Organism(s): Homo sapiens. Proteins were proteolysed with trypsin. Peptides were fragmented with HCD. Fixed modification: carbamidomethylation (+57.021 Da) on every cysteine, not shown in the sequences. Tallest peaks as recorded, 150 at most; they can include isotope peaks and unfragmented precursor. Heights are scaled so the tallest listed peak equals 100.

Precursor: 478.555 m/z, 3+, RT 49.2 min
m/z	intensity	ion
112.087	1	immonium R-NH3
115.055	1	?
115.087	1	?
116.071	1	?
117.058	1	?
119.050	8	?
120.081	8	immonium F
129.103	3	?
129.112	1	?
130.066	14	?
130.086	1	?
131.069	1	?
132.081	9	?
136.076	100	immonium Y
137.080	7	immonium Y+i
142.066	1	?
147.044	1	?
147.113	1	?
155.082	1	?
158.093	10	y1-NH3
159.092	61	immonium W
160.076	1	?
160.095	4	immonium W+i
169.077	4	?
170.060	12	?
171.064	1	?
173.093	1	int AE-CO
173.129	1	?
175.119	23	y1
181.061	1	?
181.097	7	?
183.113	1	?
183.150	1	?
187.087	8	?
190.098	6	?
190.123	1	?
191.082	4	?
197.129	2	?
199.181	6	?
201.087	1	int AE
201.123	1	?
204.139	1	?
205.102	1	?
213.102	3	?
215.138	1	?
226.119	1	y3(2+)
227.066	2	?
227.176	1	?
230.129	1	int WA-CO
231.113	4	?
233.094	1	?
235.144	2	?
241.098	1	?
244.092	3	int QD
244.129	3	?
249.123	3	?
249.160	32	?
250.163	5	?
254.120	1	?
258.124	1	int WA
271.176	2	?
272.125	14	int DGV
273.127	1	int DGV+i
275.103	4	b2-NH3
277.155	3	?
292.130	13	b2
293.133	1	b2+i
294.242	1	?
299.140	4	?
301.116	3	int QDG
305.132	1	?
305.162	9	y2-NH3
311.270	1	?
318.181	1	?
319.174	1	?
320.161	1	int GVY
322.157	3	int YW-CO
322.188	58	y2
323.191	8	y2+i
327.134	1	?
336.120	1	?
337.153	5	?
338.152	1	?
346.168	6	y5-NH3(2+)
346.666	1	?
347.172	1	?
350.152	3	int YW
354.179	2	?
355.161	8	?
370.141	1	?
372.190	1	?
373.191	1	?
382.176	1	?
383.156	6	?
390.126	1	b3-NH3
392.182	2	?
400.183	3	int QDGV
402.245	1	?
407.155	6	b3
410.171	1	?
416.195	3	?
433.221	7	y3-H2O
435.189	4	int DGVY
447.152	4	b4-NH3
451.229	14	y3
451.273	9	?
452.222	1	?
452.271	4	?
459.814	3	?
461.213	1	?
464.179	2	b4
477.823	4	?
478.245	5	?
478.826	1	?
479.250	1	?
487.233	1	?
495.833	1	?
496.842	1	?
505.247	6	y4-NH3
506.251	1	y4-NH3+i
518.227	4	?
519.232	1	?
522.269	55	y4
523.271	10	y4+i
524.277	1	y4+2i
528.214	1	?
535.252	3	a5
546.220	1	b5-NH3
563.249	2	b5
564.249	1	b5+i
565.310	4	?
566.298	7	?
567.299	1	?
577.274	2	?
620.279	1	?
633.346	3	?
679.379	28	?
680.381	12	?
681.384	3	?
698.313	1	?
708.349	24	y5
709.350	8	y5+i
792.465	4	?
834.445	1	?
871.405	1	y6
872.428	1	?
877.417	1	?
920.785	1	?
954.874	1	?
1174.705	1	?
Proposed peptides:
* YQDGVYWAEFR: 0.99
Chemical formula: C68H88N16O19 | Monoisotopic mass: 1432.6412 Da | Bond coverage: 9 of 10 | Observed mass: 1432.643 Da | Stretches of unproven order: Y1-Q2